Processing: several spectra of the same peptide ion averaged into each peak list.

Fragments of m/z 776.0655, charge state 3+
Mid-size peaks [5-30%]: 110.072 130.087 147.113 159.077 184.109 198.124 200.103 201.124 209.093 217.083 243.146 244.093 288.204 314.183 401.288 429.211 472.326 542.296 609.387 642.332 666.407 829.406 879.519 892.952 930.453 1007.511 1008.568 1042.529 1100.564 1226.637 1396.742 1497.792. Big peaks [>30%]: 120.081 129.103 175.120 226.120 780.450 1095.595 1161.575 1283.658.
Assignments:
110.07 Imm-H
159.08 internal TG
175.12 y1
217.08 internal SE
226.12 b2-NH3
243.15 b2
288.20 y2
314.18 b3
401.29 y3
429.21 b4
472.33 y4
542.30 b5
609.39 y5
642.33 y12 2+
666.41 y6
780.45 y7
829.41 b8
879.52 y8
892.95 y17 2+
930.45 b9
1008.57 y9
1042.53 y20 2+
1095.60 y10
1100.56 b11
1226.64 y11
1283.66 y12
1396.74 y13
1497.79 y14
Sequences that fit:
- NKADITGETLGMSEVNGHALIR, probability 0.99
Mods: none
Elemental formula: C97H164N30O34S
Intensity explained: 61%
From protein: tRNA modification GTPase MnmE (mnmE, P25522)

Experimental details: organism=Escherichia coli. The method of fragmentation was HCD.